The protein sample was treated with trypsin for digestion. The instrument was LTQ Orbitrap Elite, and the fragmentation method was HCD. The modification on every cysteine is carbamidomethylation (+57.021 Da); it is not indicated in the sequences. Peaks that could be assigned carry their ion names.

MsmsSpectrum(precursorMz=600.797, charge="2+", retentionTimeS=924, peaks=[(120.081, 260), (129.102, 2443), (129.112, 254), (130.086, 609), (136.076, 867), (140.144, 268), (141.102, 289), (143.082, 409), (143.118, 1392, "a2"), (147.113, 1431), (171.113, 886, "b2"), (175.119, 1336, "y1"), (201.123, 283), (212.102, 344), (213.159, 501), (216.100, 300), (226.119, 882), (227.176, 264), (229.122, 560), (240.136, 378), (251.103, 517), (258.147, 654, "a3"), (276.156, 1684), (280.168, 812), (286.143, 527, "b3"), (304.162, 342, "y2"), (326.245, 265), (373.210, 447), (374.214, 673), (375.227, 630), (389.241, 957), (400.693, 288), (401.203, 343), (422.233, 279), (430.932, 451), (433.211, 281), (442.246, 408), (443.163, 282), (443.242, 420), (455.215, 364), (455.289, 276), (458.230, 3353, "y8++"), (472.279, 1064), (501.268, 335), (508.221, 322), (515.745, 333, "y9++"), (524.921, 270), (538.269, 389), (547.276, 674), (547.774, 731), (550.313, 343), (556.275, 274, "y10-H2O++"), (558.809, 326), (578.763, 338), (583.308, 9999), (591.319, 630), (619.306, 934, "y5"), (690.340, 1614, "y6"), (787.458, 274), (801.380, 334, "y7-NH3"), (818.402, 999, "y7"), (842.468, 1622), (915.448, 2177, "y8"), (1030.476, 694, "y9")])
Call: AVDPQASVEER 99%
Intensity explained: 30%
Bonds covered: 7 of 10
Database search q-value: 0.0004
Precursor neutral mass: 1199.579 Da
Stretches of unproven order: A1-V2, S7-E9